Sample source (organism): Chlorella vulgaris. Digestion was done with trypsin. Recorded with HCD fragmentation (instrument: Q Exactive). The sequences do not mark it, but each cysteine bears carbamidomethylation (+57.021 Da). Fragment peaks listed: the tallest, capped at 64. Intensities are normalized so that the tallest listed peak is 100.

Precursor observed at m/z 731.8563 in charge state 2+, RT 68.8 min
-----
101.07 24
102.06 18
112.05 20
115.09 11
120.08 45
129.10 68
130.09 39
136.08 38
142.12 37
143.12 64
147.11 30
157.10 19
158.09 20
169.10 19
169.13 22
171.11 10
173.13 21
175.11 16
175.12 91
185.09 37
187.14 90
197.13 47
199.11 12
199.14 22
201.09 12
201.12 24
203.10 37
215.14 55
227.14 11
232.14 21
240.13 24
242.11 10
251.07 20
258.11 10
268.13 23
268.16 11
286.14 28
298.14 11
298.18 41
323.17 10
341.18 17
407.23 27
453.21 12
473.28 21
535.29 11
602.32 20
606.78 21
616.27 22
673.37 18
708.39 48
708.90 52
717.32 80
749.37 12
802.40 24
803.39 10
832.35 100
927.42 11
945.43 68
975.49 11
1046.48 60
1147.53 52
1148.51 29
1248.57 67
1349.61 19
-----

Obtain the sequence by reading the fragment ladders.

Given a precursor m/z of 731.8563 and a charge of 2+, the neutral mass equals 1461.698 Da.

y ions: C-terminus first, starting mass water plus a proton (19.018):
y1 175.12: +156.10 = R
y3 453.21: +278.09 = a gap (could be D + Y, or F + M, or M + M(+15.99), in either order)
y4 616.27: +163.06 = Y
y5 717.32: +101.05 = T
y6 832.35: +115.03 = D
y7 945.43: +113.08 = L/I
y8 1046.48: +101.05 = T
y9 1147.53: +101.05 = T
y10 1248.57: +101.04 = T
y11 1349.61: +101.04 = T
Delta (MH+ - last y): 113.10 = L/I

Result: LTTTTLDTY{278.09}R, incomplete where a mass is shown. L is written for L/I.

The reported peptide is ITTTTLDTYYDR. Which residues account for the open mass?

Gap 278.09 -> YD (278.090)
Total: 1461.699 Da calculated, 1461.698 Da from the precursor.

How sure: 0.99
Assigned peaks:
m/z 175.12: y1
m/z 453.21: y3
m/z 616.27: y4
m/z 717.32: y5
m/z 832.35: y6
m/z 945.43: y7
m/z 1046.48: y8
m/z 1147.53: y9
m/z 1248.57: y10
m/z 1349.61: y11
m/z 215.14: b2
m/z 158.09: y1-NH3
m/z 927.42: y7-H2O
m/z 197.13: b2-H2O
m/z 298.18: b3-H2O
m/z 187.14: a2
m/z 175.11: internal-TT-CO
m/z 185.09: internal-TT-H2O
m/z 203.10: internal-TT
m/z 136.08: Y immonium